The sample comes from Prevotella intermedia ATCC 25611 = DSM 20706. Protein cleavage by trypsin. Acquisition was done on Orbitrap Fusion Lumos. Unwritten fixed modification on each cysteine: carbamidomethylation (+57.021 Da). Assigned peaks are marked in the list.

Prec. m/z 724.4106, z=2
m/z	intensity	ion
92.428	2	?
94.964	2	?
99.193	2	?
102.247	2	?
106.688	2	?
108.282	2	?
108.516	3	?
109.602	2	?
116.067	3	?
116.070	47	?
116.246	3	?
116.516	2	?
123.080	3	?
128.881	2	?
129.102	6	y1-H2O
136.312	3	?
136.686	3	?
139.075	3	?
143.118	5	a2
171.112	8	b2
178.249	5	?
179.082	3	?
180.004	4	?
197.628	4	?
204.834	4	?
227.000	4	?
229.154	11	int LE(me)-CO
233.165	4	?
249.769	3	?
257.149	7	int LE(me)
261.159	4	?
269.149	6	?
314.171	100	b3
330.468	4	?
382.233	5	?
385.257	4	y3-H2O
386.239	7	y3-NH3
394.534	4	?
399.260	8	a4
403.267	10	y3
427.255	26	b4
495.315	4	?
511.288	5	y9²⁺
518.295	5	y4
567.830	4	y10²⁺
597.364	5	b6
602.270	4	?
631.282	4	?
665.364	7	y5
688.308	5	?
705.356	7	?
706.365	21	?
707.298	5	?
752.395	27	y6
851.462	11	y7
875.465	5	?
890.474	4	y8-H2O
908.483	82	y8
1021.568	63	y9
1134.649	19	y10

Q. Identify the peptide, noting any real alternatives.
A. GLE(me)IIGVSFDQKK
Est. probability: 90%

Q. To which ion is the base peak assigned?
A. The ion b3 gives the peak at m/z 314.171; it corresponds to the first 3 residues (GLE), charge 1+.